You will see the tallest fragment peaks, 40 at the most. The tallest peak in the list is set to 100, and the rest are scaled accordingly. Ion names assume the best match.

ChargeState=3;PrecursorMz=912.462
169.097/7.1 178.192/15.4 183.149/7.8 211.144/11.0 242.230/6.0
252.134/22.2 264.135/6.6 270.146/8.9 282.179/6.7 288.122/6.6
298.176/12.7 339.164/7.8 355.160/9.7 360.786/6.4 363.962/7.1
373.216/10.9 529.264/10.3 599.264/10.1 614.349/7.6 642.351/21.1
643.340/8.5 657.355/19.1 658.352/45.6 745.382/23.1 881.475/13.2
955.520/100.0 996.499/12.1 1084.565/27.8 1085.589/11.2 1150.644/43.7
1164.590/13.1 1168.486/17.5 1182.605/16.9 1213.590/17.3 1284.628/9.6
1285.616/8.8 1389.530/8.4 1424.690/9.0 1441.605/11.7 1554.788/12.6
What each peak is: 955.520 [y9], 658.352 [y6], 1084.565 [y10], 745.382 [y7], 252.134 [PAT-H2O internal], 642.351 [b7], 1213.590 [y11], 1182.605 [b13], 881.475 [b10], 1164.590 [b13-H2O], 298.176 [b3], 996.499 [b11], 211.144 [b2], 373.216 [y3], 529.264 [b6], 599.264 [PATAEE internal], 355.160 [PAAD internal], 1284.628 [y12], 270.146 [PAT internal], 183.149 [a2], 614.349 [a7], 169.097 [PA internal], 282.179 [LPA internal]
Rank 1: LPSSSGLPAADVSPATAEEPLSPSTPTR
Posterior probability: 0.99
Close rivals: nothing close
Mods: none; Elemental formula: C117H191N31O44; Theoretical neutral mass: 2734.3661 Da; Bonds covered: 14 of 27; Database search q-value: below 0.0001; Residues whose order the peaks leave open: L1-P2, S4-G6, P8-A10, V12-S13, P14-T16, P20-L21, P23-T25, P26-R28

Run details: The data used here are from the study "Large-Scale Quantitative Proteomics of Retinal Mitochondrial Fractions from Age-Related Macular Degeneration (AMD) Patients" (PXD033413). Sample from Homo sapiens. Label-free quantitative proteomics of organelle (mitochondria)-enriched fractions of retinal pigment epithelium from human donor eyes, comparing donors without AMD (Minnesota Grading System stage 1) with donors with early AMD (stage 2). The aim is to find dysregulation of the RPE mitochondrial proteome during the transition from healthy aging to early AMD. Recorded for this sample: material: retinal pigment epithelium, organelle-enriched fraction; clinical group: no AMD (Minnesota Grading System stage 1). The proteins had been digested by trypsin. The peptides were measured on Orbitrap Fusion Lumos.